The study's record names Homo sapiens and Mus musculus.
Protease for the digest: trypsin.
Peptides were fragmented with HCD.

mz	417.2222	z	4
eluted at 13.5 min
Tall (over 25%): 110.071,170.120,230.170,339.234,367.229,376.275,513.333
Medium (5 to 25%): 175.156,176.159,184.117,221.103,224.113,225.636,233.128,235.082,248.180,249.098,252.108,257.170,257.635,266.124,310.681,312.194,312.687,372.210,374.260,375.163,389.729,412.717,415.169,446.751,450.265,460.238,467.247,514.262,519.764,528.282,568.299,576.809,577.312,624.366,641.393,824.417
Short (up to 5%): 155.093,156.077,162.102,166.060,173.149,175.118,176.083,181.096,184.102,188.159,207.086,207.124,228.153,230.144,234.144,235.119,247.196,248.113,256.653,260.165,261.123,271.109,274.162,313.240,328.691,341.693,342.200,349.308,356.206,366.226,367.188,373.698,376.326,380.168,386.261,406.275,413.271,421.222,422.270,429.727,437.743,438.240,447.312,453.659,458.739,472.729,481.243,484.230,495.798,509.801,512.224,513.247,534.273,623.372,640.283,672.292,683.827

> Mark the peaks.
| m/z | ion |
|---|---|
| 110.071 | immonium H |
| 184.117 | b1^2 |
| 224.113 | internal NH-CO |
| 230.170 | tag ion |
| 233.128 | internal PY-CO |
| 252.108 | internal NH |
| 257.170 | y2^2 |
| 257.635 | b2^2 |
| 261.123 | internal PY |
| 266.124 | internal HQ |
| 312.687 | y3-NH3^2 |
| 339.234 | a1 |
| 367.229 | b1 |
| 375.163 | internal PYN |
| 376.275 | y1 |
| 380.168 | internal NHQ |
| 389.729 | y4^2 |
| 412.717 | prec-H2O^4 |
| 415.169 | internal YNH |
| 438.240 | y5-NH3^2 |
| 446.751 | y5^2 |
| 450.265 | b2-CH4SO |
| 512.224 | internal PYNH |
| 513.247 | b6^2 |
| 513.333 | y2 |
| 514.262 | b2 |
| 519.764 | y6-NH3^2 |
| 528.282 | y6^2 |
| 568.299 | y7-NH3^2 |
| 576.809 | y7^2 |
| 577.312 | y7^2 M+1 |
| 624.366 | y3-NH3 |
| 640.283 | internal PYNHQ |
| 641.393 | y3 |

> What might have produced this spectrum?
[TMT6plex]-HM[Oxidation]PYNHQHK[TMT6plex], 99%

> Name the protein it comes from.
Acyl-CoA (8-3)-desaturase (Fads1, Q920L1, Mus musculus), residues 259 to 267.

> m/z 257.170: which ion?
Ion: y2^2. m/z: 257.170. Corresponds to the last 2 residues (HK), charge 2+.

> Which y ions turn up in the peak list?
y1, y2, y3, y4, y5, y6 and y7.

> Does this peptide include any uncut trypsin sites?
No missed cleavages.